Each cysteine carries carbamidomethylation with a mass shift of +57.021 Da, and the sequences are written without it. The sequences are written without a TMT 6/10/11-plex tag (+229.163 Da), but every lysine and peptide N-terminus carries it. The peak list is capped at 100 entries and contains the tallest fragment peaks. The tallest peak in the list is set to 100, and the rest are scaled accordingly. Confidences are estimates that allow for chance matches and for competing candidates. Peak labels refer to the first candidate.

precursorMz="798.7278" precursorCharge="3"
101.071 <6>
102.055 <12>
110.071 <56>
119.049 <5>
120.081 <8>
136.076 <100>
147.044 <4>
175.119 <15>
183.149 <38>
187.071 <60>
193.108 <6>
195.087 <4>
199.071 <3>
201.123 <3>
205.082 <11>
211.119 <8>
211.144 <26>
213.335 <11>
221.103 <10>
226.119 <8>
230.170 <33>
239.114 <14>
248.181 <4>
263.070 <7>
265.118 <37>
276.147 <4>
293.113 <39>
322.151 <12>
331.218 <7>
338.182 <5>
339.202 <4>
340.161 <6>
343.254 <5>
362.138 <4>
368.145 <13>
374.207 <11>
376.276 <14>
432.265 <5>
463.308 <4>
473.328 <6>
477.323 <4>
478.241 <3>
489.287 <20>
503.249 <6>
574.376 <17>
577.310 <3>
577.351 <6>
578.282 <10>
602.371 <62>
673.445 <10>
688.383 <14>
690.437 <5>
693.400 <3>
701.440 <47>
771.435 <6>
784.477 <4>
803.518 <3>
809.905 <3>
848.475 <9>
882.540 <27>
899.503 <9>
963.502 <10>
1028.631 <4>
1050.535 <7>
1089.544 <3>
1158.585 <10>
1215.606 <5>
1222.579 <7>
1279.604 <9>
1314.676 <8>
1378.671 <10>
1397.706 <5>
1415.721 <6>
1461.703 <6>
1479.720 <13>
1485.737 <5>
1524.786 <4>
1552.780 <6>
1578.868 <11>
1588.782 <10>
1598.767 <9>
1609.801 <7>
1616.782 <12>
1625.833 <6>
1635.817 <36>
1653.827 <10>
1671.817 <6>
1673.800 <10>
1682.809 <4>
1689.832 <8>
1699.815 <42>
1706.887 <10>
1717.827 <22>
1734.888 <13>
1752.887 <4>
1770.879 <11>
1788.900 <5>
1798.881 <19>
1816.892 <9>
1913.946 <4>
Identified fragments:
  205.08 y_2
  368.15 y_3
  578.28 y_5
  331.22 b_1
  432.27 b_2
  489.29 b_3
  602.37 b_4
  701.44 b_5
  848.48 b_6
  963.50 b_7
  1050.54 b_8
  1222.58 b_10
  1279.60 b_11
  1378.67 b_12
  1479.72 b_13
  1616.78 b_14
  1717.83 b_15
  1816.89 b_16
  1913.95 b_17
  187.07 y_2-H2O
  784.48 b_6-CH4SO
  899.50 b_7-CH4SO
  1089.54 b_9-H2O
  1158.59 b_10-CH4SO
  1215.61 b_11-CH4SO
  1314.68 b_12-CH4SO
  1415.72 b_13-CH4SO
  1461.70 b_13-H2O
  1552.78 b_14-CH4SO
  1598.77 b_14-H2O
  1653.83 b_15-CH4SO
  1699.82 b_15-H2O
  1752.89 b_16-CH4SO
  1798.88 b_16-H2O
  574.38 a_4
  673.45 a_5
  1588.78 a_14
  1689.83 a_15
  1788.90 a_16
  183.15 internal-PI-CO
  201.12 internal-VT
  211.12 internal-TH-CO
  211.14 internal-PI
  221.10 internal-TH-H2O
  239.11 internal-TH
  263.07 internal-M[Oxidation]D
  265.12 internal-YE-CO
  293.11 internal-YE
  322.15 internal-THT-H2O
  338.18 internal-VTH
  340.16 internal-THT
  362.14 internal-VM[Oxidation]D
  374.21 internal-PIY
  503.25 internal-PIYE
  102.06 immonium E
  110.07 immonium H
  136.08 immonium Y
  230.17 cleaved tag
Possible sequences:
- TTGIVM[Oxidation]DSGDGVTHTVPIYEG, 0.99
Formula: C100[13C]4H165N24[15N]O37S
Mass error: -0.3 ppm
Share of listed intensity explained: 75%
Backbone bonds with an ion: 18 of 20
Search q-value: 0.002
Cleavage: one end was not made by the enzyme
Order not fixed by the main ion series: G9-D10, E20-G21

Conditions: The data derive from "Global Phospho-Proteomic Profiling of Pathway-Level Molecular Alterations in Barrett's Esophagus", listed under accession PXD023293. Species sampled: Homo sapiens. The digestion used trypsin. Run on Q Exactive HF-X. The peak lists were processed by MaxQuant, which moves fragments of known charge to their 1+ m/z.